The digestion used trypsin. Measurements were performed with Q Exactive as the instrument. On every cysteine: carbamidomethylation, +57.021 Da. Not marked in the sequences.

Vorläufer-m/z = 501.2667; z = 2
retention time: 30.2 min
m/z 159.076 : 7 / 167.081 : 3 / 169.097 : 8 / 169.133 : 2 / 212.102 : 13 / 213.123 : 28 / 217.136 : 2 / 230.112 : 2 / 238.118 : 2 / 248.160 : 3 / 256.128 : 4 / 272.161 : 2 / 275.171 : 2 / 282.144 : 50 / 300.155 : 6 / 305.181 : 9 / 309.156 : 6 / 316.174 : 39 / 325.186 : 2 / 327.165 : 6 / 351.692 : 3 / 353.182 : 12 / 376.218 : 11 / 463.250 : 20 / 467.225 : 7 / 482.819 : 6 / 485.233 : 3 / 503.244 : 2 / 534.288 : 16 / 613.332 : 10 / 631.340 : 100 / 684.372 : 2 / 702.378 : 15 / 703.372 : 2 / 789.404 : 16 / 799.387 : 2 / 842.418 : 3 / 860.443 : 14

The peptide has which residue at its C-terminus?
K, lysine.

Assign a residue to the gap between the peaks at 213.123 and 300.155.
The gap is 87.032, which matches serine (S), residue mass 87.032.

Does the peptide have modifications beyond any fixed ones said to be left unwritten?
Yes, the following: acetylation on the N-terminus.

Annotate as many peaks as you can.
y2 +TK (248.16) | y3 +G (305.18) | y4 +A (376.22) | y5 +S (463.25) | y6 +A (534.29) | y7 +P (631.34) | y7(2+) (316.17) | y8 +A (702.38) | y8(2+) (351.69) | y9 +S (789.40) | y10 +A (860.44) | b2 +[+42.0106]-VA (213.12) | b3 +S (300.16) | y7-H2O (613.33) | y8-H2O (684.37) | b3-H2O (282.14) | b4-H2O (353.18) | a3 (272.16) | int. AS (159.08) | int. AP (169.10) | int. ASA-H2O (212.10) | int. ASA (230.11) | int. SAP-H2O (238.12) | int. SAP (256.13) | int. ASAP (327.17) | int. PASAGT (485.23)

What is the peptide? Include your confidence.
[+42.0106]-VASAPASAGTK, probability 0.99

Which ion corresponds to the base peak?
Identity of m/z 631.340: y7 - the last 7 residues (PASAGTK), charge 1+.

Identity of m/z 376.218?
m/z 376.218 = y4; the last 4 residues (AGTK), charge 1+.

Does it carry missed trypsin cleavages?
Missed sites: 0.

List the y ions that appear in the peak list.
y2, y3, y4, y5, y6, y7, y8, y9 and y10.